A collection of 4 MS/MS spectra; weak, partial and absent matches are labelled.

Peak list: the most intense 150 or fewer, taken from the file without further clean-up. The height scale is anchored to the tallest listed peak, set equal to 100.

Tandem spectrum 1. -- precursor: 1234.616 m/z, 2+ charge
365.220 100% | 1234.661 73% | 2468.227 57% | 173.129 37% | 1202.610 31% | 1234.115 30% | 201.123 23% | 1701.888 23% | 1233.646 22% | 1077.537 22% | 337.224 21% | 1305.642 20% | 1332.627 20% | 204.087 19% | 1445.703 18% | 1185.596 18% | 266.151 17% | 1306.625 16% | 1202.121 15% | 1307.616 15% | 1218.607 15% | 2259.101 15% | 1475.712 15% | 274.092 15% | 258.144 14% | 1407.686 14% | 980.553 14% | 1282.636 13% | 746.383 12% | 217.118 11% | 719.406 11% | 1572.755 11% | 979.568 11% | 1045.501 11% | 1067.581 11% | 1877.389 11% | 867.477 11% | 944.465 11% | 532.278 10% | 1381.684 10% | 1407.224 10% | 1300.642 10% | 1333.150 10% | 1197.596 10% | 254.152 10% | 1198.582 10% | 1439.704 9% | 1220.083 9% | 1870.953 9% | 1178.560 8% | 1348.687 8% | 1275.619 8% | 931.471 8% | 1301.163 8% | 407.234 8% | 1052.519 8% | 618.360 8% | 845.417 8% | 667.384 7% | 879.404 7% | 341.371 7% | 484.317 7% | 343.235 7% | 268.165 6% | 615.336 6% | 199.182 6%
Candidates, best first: {"SINPLGGFVHYGEVTNDFLM(ox)LK as its M+1 isotope": 0.60}
Peak labels:
173.13 → a2
201.12 → b2
343.24 → y3-64
407.23 → y3
667.38 → y5
867.48 → b9-18
1185.60 → b11
1202.12 → p-64^2+
1234.12 → p^2+
1282.64 → y11
1445.70 → y12

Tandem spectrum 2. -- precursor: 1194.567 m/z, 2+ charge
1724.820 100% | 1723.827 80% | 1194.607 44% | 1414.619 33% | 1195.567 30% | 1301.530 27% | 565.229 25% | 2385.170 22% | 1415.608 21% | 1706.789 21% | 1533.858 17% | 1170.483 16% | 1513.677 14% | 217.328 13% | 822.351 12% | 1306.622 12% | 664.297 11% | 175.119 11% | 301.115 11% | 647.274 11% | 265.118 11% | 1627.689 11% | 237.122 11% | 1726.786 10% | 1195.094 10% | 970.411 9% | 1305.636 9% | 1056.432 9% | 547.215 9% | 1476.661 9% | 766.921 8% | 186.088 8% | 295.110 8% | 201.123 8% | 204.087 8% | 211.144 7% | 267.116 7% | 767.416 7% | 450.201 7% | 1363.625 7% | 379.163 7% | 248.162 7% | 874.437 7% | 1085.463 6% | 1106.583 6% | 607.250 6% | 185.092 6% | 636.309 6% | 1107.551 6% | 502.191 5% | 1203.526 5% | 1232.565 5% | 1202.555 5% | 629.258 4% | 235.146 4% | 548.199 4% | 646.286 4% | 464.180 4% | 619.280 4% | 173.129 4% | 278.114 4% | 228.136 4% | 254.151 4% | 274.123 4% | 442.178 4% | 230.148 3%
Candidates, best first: {"TYNADVPLVLMNSFNTDEDTK as its M+1 isotope": 0.90}
Mods: none | Chemical formula: C103H159N25O38S
Peak labels:
186.09 → int. NA
211.14 → int. PL
230.15 → y2-18
237.12 → a2
248.16 → y2
265.12 → b2
278.11 → int. YN
301.12 → int. NAD
379.16 → b3
450.20 → b4
464.18 → int. YNAD
547.22 → b5-18
548.20 → b5-17
565.23 → b5
607.25 → y5
646.29 → b6-18
647.27 → b6-17
664.30 → b6
822.35 → y7
874.44 → b8
1170.48 → y10
1301.53 → y11
1414.62 → y12
1513.68 → y13
1706.79 → y15-17
1723.83 → y15
1724.82 → y15 M+1

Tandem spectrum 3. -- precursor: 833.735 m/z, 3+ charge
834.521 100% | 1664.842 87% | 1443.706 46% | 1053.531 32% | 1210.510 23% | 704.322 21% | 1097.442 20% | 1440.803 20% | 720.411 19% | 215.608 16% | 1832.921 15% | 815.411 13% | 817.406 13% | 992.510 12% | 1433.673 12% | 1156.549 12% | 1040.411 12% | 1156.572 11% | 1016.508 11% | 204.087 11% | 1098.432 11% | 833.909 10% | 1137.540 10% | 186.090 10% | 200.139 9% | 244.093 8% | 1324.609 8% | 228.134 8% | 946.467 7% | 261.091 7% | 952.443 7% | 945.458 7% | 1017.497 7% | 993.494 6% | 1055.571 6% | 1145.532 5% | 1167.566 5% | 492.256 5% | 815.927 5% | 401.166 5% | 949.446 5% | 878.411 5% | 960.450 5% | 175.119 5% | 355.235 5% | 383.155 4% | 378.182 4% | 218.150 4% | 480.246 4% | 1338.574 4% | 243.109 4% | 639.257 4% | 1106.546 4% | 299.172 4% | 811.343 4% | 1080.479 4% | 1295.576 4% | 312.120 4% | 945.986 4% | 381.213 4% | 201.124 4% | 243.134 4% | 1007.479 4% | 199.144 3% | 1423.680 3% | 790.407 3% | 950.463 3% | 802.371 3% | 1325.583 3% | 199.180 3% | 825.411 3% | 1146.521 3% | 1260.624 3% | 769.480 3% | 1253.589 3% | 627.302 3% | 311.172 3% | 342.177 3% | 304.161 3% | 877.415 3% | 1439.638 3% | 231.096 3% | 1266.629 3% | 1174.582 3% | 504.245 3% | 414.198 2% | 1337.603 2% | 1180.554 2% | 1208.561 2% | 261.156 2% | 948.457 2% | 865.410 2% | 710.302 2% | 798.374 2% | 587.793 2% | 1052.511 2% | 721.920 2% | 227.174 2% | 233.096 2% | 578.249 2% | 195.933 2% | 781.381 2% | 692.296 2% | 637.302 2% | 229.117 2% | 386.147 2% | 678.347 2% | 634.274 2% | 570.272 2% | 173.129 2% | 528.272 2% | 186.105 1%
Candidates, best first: {"VVEATKN(deam)GC(cam)ITIIGGGDTATC(cam)C(cam)AK as its M+2 isotope": 0.90}
Mods: deamidation on N7, carbamidomethylation on C9, carbamidomethylation on C21 and carbamidomethylation on C22 | Chemical formula: C101H173N29O38S3
Peak labels:
199.14 → b2
200.14 → y2-18
201.12 → y2-17
218.15 → y2
261.09 → y4-17^2+
378.18 → y3
381.21 → b4-18
528.27 → b10-18^2+
587.79 → b11^2+
639.26 → y5
692.30 → y6-18
704.32 → y14-17^2+
710.30 → y6
811.34 → y7
960.45 → b9
1040.41 → y10
1097.44 → y11
1156.57 → b11-18
1174.58 → b11
1210.51 → y12

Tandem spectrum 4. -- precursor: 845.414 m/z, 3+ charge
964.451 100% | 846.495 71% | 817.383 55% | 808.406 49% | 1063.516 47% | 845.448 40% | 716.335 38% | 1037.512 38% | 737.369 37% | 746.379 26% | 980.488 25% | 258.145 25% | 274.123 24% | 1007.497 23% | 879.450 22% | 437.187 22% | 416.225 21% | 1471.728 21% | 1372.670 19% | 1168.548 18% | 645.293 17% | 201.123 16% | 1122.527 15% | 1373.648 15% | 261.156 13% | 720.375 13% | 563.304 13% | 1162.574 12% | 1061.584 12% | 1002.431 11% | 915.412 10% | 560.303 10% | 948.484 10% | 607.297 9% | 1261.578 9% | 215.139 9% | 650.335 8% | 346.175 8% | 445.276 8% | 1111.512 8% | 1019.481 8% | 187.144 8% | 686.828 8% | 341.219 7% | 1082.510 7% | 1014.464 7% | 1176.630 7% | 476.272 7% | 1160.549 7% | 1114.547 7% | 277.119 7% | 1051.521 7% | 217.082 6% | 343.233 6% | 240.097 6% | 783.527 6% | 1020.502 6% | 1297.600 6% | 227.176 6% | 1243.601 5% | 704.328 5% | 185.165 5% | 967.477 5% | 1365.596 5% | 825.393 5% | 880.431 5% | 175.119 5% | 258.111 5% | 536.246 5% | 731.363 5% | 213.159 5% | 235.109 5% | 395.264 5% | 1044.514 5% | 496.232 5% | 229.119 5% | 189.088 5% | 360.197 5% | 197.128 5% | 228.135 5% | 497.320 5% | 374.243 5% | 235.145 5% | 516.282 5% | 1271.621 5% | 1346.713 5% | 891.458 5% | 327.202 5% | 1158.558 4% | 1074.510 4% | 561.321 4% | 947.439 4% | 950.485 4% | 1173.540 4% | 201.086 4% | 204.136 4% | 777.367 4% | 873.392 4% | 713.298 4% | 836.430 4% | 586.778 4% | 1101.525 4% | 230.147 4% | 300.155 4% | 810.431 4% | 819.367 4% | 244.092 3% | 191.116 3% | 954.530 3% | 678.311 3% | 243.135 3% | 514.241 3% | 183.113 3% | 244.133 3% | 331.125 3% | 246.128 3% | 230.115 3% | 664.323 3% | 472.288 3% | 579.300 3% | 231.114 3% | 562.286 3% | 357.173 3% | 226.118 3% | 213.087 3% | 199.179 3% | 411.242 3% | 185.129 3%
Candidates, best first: {"SLGISPFH(cam)EFAEVVFTANDSGPR": 0.55, "SLGISPFHE(cam)FAEVVFTANDSGPR": 0.15}
Peak labels for the first candidate:
175.12 → y1
183.11 → b2-18
201.12 → b2
230.15 → a3
258.15 → b3
300.16 → int. AEV
416.23 → y4
645.29 → y6
686.83 → b12^2+
716.34 → y7
746.38 → y14-18^2+
817.38 → y8
947.44 → y9-17
964.45 → y9
1007.50 → b9-18
1063.52 → y10
1082.51 → y19^2+
1158.56 → y21-18^2+
1162.57 → y11
1243.60 → b11
1372.67 → b12
1471.73 → b13

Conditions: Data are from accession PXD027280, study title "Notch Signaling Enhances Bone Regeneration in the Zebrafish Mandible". The sample comes from Danio rerio. The study asks how Notch signaling affects bone regeneration after mandibular injury in zebrafish, using pharmacological Notch inhibition and conditional transgenic Notch stimulation. Proteomics of the regenerating mandible tissue was used to examine how Notch shapes the metabolic landscape of the callus. The protein sample was treated with trypsin for digestion. Measured on Q Exactive HF. Processing: isotope clusters collapsed and converted to charge 1; other peaks left as measured.